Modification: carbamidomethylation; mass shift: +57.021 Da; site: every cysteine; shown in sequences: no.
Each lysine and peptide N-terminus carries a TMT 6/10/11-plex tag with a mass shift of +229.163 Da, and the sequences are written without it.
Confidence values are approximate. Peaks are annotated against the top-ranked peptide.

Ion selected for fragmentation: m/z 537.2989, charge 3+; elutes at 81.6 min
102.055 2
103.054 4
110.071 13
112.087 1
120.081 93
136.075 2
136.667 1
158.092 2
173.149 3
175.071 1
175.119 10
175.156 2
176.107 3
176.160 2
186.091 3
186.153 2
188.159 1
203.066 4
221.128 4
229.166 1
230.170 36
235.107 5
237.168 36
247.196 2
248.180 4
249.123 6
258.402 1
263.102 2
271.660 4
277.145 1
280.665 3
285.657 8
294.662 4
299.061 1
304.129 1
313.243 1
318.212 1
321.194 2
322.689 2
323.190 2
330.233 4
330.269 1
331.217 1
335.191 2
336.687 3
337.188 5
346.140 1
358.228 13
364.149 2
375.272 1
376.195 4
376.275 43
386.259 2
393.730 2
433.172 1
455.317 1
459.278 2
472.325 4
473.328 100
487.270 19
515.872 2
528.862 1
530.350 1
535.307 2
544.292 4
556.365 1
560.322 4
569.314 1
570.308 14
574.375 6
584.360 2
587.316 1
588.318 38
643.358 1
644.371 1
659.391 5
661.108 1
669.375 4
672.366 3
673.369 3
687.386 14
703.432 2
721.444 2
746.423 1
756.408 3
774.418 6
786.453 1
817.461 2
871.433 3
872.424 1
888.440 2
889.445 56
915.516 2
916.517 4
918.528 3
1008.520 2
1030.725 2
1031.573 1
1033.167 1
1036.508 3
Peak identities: 473.328 = y2, 120.081 = immonium F, 889.445 = b6, 376.275 = y1, 588.318 = b3, 237.168 = y2++, 230.170 = whole tag, 487.270 = b2, 570.308 = b3-H2O, 687.386 = b4, 358.228 = b1, 774.418 = b5, 574.375 = y3, 249.123 = internal FT, 235.107 = internal DF-CO, 659.391 = a4, 560.322 = a3, 203.066 = internal SD, 221.128 = internal FT-CO, 669.375 = b4-H2O, 330.233 = a1, 871.433 = b6-H2O, 1036.508 = b7, 756.408 = b5-H2O, 459.278 = a2, 1008.520 = a7, 102.055 = immonium E, 263.102 = internal DF, 364.149 = internal DFT, 721.444 = y4, 703.432 = y4-H2O, 872.424 = b6-NH3, 556.365 = y3-H2O, 746.423 = a5, 175.071 = internal SD-CO, 346.140 = internal DFT-H2O, 455.317 = y2-H2O
Candidate: QETVSDFTPK (0.99)
Calculated monoisotopic mass: 1608.8765 Da
Mass error: -1.0 ppm
Source protein: Pre-mRNA-processing factor 40 homolog A (Prpf40a, Q9R1C7)
Location: 362-371
Protein's organism: Mus musculus
Residues the ladder does not order: none

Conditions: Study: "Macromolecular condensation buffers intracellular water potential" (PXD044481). The sample derives from Mus musculus. Experimental condition: material: primary lung fibroblasts; tmt channels: control, hypoosmotic, hyperosmotic, low temperature, high temperature (duplicates) mixed in one run. enzyme=trypsin. MS instrument: Q Exactive | fragmentation: HCD.